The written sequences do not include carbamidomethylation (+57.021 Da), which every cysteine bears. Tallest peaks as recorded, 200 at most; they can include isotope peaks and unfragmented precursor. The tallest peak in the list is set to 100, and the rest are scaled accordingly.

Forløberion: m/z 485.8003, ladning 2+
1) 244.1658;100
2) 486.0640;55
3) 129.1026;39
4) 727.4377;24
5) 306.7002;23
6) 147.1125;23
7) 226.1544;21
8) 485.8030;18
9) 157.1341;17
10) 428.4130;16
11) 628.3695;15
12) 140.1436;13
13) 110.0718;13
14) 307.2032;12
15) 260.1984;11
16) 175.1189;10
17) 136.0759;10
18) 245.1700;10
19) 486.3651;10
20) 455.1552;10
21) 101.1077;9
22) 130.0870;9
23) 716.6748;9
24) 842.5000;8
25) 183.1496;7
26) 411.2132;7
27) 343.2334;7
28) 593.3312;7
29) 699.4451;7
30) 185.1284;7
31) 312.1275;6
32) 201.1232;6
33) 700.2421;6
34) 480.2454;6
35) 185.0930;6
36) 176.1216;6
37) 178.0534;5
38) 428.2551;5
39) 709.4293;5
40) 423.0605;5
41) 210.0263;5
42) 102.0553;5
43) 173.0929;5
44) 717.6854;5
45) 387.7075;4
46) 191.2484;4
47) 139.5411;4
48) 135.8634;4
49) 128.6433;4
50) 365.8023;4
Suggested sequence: KGELSIVPK
P(correct): 99%
Competing matches: none in contention
Modifications: none
Error: +0.2 ppm
Intensity explained: 50%
Backbone bonds with an ion: 5 of 8
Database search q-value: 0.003
Precursor neutral mass: 969.586 Da
Matched peaks: y_2+ = 244.1658, y_1-H2O+ = 129.1026, b_7+ = 727.4377, y_1+ = 147.1125, y_2-H2O+ = 226.1544, p++ = 485.8030, b_6+ = 628.3695, y_2+ M+1 = 245.1700, a_1+ = 101.1077, y_1-NH3+ = 130.0870, y_8+ = 842.5000, y_3+ = 343.2334, a_7+ = 699.4451, internal-LS = 201.1232, b_4+ = 428.2551, b_7-H2O+ = 709.4293, E immonium = 102.0553

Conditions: The peptides come from proteins digested with trypsin. MS2 spectra: HCD, acquired on Q Exactive.